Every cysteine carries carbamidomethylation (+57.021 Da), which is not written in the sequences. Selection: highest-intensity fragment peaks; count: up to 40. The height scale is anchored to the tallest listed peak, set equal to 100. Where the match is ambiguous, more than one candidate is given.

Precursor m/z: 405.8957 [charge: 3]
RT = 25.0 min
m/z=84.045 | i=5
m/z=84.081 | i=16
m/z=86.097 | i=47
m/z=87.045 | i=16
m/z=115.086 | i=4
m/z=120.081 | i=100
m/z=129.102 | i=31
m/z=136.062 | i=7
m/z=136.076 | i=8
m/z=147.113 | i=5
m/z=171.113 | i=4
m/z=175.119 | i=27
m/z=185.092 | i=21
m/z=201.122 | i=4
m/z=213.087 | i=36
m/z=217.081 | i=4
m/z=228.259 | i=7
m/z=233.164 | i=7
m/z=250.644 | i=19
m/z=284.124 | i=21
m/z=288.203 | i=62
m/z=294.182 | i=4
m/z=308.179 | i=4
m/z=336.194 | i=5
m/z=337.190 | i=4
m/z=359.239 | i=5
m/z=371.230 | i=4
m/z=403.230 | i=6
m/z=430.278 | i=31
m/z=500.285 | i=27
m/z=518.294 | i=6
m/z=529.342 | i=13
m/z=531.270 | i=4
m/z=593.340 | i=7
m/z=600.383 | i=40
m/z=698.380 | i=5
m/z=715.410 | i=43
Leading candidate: FLKEPTPDIR
Assignment confidence: 0.99
Molecular formula: C56H90N14O16
Share of listed intensity explained: 59%
Backbone bonds with an ion: 6 of 9
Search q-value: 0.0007
Source protein: DNA-directed DNA polymerase (CCNA_03867, A0A0H3CCP5)
Position in protein: 12-21
Species: Caulobacter vibrioides
Observed mass: 1214.665 Da
Residues whose order the peaks leave open: F1-E4
Labelled peaks:
175.119	y_1
288.203	y_2
403.230	y_3
500.285	y_4
250.644	y_4++
698.380	y_6
518.294	b_4
308.179	b_5++
233.164	a_2
185.092	int(PD-CO)
213.087	int(PD)
371.230	int(LKE)
84.045	Imm-E-H2O
84.081	Imm-K-NH3
86.097	Imm-L/I
120.081	Imm-F

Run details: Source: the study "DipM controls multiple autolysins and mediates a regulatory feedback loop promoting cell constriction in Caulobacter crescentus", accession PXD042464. Sample source (organism): Caulobacter vibrioides. The proteins were cleaved with trypsin. For these measurements the instrument was Q Exactive Plus and fragmentation was done by HCD.